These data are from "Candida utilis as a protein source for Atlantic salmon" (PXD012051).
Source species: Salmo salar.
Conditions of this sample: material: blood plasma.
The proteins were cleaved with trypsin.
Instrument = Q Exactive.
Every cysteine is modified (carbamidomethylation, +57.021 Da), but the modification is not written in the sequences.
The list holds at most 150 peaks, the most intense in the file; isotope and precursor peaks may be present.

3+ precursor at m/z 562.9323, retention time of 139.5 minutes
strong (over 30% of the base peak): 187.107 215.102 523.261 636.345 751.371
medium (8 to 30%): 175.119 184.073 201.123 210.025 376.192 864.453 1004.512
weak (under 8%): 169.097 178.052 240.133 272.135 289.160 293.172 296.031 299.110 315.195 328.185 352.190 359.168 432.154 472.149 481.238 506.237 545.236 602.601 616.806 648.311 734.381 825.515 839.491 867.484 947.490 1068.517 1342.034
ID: DVLSGM(ox)GM(ox)LDIFSNR
Match probability: 99%
Modifications: oxidation on M6 and oxidation on M8 | Monoisotopic mass: 1685.7753 Da | Intensity explained: 80% | Bonds covered: 10 of 14 | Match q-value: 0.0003 | Protein: Thyroxine-binding globulin (LOC106580072, A0A1S3NL72) | Species: Salmo salar | Measured neutral mass: 1685.775 Da | Residues the ladder does not order: D1-V2, S4-M6, G7-M8
What each peak is:
y1	175.119
a2	187.107
int. LS	201.123
b2	215.102
y2-NH3	272.135
y2	289.160
b3	328.185
y3-NH3	359.168
y3	376.192
y4-NH3	506.237
y4	523.261
y5	636.345
y6	751.371
y7	864.453
y8-CH4SO	947.490
y9-CH4SO	1004.512
y9	1068.517